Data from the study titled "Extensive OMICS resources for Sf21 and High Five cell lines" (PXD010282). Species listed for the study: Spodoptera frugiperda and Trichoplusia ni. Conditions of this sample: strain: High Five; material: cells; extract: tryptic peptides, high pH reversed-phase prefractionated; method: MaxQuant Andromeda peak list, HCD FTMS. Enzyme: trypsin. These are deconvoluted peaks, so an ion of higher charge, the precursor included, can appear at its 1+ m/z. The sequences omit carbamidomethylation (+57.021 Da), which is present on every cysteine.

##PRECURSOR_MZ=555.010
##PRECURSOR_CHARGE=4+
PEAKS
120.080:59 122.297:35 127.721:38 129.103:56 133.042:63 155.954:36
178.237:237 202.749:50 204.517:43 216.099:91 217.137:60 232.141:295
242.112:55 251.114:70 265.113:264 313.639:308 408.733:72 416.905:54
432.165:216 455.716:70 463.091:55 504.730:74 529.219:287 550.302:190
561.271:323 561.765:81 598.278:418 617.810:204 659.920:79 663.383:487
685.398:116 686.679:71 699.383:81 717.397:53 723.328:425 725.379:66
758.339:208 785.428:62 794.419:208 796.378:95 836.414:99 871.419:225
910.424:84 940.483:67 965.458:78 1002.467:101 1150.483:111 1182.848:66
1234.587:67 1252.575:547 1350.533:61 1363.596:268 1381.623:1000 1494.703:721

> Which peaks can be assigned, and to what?
232.141 = y2 +GR | 504.730 = y8²⁺ | 561.271 = y9²⁺ +L | 1252.575 = y10 +M | 1381.623 = y11 +E | 1494.703 = y12 +L | 796.378 = y13²⁺ +P | 432.165 = b3 +CDR | 529.219 = b4 +P | 265.113 = b4²⁺ | 313.639 = b5²⁺ +P | 723.328 = b6 +P | 836.414 = b7 +L | 965.458 = b8 +E | 1363.596 = y11-H2O | 133.042 = a1 | 120.080 = imm. F

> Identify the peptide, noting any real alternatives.
CDRPPPLEMLNEFRDDGR (confidence 0.99)

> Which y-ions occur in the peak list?
y2, y8, y9, y10, y11, y12 and y13.